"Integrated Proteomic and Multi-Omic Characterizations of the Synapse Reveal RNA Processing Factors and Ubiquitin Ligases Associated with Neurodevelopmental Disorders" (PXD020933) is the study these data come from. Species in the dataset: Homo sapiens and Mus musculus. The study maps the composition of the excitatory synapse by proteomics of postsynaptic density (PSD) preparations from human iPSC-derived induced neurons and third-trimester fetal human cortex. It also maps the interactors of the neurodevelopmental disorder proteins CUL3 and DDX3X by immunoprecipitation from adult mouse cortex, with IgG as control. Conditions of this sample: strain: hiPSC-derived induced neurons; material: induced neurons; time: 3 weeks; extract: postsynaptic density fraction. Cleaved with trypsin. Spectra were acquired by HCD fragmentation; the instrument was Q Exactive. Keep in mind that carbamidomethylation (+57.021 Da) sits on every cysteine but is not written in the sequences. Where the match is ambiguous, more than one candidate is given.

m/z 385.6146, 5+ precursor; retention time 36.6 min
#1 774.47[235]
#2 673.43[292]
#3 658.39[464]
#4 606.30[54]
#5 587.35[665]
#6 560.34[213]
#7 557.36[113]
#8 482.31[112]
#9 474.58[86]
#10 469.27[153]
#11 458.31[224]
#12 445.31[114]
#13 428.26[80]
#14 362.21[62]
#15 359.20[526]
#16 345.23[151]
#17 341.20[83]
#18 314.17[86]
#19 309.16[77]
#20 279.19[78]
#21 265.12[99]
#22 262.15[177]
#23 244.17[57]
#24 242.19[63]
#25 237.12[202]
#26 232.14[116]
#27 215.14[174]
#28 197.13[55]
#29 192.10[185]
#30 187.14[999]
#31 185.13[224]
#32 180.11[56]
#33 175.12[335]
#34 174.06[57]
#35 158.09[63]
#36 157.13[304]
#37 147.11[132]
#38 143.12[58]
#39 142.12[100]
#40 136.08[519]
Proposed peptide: IKVDNHLFNKENLPSR
Estimated confidence: probable, 90%
Competing matches: none
Chemical formula: C85H138N26O25
Calculated mass: 1923.0326 Da
Matched intensity: 17%
Bonds covered: 4 of 15
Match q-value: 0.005
Matched peaks:
ion	m/z
y1	175.12
y2	262.15
y3	359.20
y3++	180.11
b2	242.19
y1-NH3	158.09
y3-H2O	341.20